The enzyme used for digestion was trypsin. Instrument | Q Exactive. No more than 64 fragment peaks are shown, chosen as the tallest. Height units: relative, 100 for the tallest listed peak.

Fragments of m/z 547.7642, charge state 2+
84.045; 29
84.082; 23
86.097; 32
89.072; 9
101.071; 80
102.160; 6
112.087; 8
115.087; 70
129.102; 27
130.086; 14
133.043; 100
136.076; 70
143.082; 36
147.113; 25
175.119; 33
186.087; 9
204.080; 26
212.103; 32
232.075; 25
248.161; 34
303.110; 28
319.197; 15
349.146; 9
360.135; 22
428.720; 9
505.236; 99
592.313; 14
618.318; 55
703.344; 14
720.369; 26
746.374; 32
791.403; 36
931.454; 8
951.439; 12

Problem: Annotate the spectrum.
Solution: y5 = 505.236, Imm-Q = 101.071, Imm-Y = 136.076, y6 = 618.318, y1 = 175.119, y7 = 746.374, Imm-L/I = 86.097, Imm-E-H2O = 84.045, y8-H2O++ = 428.720, b3 = 349.146, y9 = 931.454, Imm-R-NH3 = 112.087

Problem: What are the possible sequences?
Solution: YGQQLGGSER
Chance of being right: 95%
Lower-ranked matches: none found
Further peaks fit a co-eluting peptide: AAC[+57.0215]AQC[+57.0215]LATK/2 at m/z 547.26, with b2 = 143.082, y1 = 147.113, y2 = 248.161, b3 = 303.110, y3 = 319.197, y5 = 592.313, y6 = 720.369, y7 = 791.403, y8 = 951.439